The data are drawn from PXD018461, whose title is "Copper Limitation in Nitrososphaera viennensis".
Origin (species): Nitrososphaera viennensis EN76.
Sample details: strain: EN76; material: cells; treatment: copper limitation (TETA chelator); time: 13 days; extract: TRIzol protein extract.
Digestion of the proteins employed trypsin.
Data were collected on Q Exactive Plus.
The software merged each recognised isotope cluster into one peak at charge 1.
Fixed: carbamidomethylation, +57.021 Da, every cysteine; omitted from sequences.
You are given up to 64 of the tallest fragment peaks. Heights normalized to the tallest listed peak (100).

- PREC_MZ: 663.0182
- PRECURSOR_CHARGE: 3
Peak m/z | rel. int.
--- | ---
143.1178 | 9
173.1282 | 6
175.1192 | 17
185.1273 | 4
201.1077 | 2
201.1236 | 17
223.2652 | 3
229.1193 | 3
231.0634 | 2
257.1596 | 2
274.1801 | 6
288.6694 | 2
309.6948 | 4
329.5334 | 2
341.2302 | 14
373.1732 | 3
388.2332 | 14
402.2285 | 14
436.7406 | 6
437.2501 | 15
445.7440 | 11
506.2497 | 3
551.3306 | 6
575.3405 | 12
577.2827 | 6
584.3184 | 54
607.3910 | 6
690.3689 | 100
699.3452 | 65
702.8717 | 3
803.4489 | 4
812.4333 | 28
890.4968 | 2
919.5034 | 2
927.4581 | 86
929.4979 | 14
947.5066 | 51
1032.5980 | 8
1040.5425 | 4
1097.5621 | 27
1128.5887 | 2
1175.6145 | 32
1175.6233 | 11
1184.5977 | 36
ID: IARPHDLSGIDIDFYVR (99%)
Modifications: none; Theoretical neutral mass: 1986.0323 Da; Share of listed intensity explained: 87%; Backbone bonds with an ion: 13 of 16; Species: Nitrososphaera viennensis; Neutral mass: 1986.033 Da; Residues the ladder does not order: I1-A2, P4-H5, Y15-V16
Peak annotations:
y1 +R 175.1192
y3 +YV 437.2501
y4 +F 584.3184
y5 +D 699.3452
y6 +I 812.4333
y7 +D 927.4581
y8 +I 1040.5425
y9 +G 1097.5621
y10 +S 1184.5977
b2 +IA 185.1273
b3 +R 341.2302
b5 +PH 575.3405
b6 +D 690.3689
b7 +L 803.4489
b7++ 402.2285
b8++ +S 445.7440
b9 +G 947.5066
b11 +ID 1175.6145
y2-NH3 257.1596
b8-H2O++ 436.7406
b9-H2O 929.4979
int. LS-CO 173.1282
int. LS 201.1236
int. DL 229.1193
int. DLSG 373.1732
int. RPHD 506.2497